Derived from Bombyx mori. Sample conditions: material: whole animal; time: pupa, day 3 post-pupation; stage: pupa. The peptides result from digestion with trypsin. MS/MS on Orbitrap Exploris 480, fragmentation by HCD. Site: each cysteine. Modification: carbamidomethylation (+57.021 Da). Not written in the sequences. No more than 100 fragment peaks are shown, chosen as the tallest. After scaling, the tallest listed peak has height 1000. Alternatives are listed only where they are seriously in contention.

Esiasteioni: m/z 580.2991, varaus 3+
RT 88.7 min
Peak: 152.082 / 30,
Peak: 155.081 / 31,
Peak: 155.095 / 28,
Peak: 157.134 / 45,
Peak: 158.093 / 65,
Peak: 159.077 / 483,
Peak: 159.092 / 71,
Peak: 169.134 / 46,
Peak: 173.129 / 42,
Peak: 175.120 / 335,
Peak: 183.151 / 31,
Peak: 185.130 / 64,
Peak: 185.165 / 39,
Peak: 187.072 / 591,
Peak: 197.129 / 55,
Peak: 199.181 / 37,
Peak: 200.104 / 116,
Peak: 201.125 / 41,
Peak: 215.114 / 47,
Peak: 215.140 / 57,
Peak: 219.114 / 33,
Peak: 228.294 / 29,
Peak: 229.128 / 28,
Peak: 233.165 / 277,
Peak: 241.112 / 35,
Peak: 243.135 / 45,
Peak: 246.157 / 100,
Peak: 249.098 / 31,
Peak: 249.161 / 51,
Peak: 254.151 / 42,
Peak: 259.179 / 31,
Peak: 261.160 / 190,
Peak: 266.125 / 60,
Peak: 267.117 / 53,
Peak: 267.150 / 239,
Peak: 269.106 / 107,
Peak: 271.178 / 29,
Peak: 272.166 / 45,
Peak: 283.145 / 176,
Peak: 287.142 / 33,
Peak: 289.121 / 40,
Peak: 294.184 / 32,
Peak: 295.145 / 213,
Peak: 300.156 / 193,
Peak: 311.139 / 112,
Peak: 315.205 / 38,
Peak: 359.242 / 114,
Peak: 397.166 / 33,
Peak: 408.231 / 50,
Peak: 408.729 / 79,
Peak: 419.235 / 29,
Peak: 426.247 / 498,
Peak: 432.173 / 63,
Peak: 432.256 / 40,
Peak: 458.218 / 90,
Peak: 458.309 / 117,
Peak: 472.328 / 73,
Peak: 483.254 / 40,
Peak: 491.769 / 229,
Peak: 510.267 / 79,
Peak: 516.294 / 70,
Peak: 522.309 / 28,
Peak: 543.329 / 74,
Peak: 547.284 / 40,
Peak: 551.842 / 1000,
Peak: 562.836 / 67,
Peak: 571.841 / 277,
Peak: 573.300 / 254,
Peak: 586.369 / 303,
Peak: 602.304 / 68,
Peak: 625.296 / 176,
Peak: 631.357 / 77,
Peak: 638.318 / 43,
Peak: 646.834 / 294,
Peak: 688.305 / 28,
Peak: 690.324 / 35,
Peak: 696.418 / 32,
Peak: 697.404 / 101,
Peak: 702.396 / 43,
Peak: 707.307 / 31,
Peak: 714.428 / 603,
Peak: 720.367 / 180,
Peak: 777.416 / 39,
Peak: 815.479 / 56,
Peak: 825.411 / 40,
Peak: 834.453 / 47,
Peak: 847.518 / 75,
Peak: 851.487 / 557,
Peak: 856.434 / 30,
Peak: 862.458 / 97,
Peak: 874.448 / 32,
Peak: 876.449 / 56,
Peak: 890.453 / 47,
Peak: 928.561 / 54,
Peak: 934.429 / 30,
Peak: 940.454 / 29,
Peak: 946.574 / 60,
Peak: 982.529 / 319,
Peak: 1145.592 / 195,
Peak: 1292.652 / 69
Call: GELFFYMHQQVIAR
Confidence: near certain, 99%
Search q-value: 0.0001
Neutral mass: 1737.875 Da
Residues the ladder does not order: G1-E2
Annotated peaks:
- y6, 714.428
- b2, 187.072
- y7, 851.487
- y7++, 426.247
- a2, 159.077
- y1, 175.120
- y8, 982.529
- y5, 586.369
- y10++, 646.834
- internal LF-CO, 233.165
- y9++, 573.300
- internal FF-CO, 267.150
- y8++, 491.769
- internal FF, 295.145
- y9, 1145.592
- b3, 300.156
- internal LF, 261.160
- y11++, 720.367
- internal FY-CO, 283.145
- y4, 458.309
- y3, 359.242
- internal FY, 311.139
- internal MH, 269.106
- y6-NH3, 697.404
- y2, 246.157
- y10, 1292.652
- y1-NH3, 158.093
- internal IA, 185.130
- internal YMH, 432.173
- internal HQ, 266.125
- internal EL-CO, 215.140
- internal LFF, 408.231
- y7-NH3, 834.453
- internal IA-CO, 157.134
- internal EL, 243.135
- y10-NH3++, 638.318
- y8-NH3++, 483.254
- internal MH-CO, 241.112
- internal MHQ, 397.166
- y2-NH3, 229.128